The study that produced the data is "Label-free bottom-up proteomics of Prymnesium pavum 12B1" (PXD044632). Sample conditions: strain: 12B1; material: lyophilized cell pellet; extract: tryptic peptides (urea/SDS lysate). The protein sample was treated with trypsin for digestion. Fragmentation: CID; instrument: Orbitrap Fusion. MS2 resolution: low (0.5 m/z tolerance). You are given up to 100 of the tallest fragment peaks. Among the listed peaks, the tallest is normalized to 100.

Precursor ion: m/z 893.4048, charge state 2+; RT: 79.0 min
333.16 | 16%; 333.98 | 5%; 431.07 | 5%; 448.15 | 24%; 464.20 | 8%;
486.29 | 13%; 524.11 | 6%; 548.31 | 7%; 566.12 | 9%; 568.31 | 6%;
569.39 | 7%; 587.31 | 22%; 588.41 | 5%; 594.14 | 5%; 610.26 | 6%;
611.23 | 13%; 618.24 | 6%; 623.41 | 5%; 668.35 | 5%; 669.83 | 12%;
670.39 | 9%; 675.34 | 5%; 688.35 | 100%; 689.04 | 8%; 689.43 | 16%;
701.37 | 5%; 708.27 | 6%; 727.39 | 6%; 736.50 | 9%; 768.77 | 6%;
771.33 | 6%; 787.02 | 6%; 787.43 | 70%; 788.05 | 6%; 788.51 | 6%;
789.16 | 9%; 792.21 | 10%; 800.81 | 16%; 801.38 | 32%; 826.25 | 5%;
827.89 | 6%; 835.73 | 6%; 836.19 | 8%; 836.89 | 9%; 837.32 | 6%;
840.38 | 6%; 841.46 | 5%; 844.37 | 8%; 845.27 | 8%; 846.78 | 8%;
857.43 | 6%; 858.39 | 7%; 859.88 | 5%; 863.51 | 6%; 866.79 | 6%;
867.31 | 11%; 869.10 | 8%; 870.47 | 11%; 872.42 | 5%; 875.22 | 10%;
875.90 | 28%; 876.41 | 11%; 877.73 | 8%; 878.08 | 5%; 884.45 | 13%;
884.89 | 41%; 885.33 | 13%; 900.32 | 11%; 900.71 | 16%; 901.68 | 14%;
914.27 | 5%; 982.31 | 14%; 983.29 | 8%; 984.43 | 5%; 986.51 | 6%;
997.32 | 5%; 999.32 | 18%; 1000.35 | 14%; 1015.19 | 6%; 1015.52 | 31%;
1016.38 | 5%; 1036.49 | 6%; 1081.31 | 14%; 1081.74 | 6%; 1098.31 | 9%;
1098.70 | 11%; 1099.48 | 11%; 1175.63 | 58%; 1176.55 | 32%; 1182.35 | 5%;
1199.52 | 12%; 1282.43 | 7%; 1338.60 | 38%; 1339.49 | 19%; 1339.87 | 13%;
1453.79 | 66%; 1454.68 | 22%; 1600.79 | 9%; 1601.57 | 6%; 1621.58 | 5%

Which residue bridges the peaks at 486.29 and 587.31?
Gap of 101.02 observed, consistent with residue mass 101.05 for threonine (T).

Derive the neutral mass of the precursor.
1784.795 Da. Working: subtract the proton mass 1.00728 from the m/z, then multiply by 2.

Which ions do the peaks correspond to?
486.29 y4; 587.31 y5 +T; 688.35 y6 +T; 787.43 y7 +V; 1015.52 y9 +DI; 1175.63 y10 +C(+57.02); 1338.60 y11 +Y; 669.83 y11++; 1453.79 y12 +D; 727.39 y12++; 1600.79 y13 +F; 800.81 y13++; 836.89 y14++ +A; 333.16 b3 +NAF; 448.15 b4 +D; 611.23 b5 +Y; 771.33 b6 +C(+57.02); 999.32 b8 +DI; 1098.31 b9 +V; 1199.52 b10 +T; 569.39 y5-H2O; 670.39 y6-H2O; 431.07 b4-NH3; 594.14 b5-NH3; 982.31 b8-NH3; 858.39 a7; 884.89 precursor-H2O++; 983.29 b8-NH3 M+1; 1000.35 b8 M+1; 1016.38 y9 M+1; 1176.55 y10 M+1; 1339.49 y11 M+1; 1454.68 y12 M+1

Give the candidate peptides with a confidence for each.
NAFDYC(+57.02)DIVTTTTHK (prob. 99%)

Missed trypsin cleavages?
None were missed.

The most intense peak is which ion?
m/z 688.35 is labelled y6, which refers to the last 6 residues (TTTTHK), charge 1+.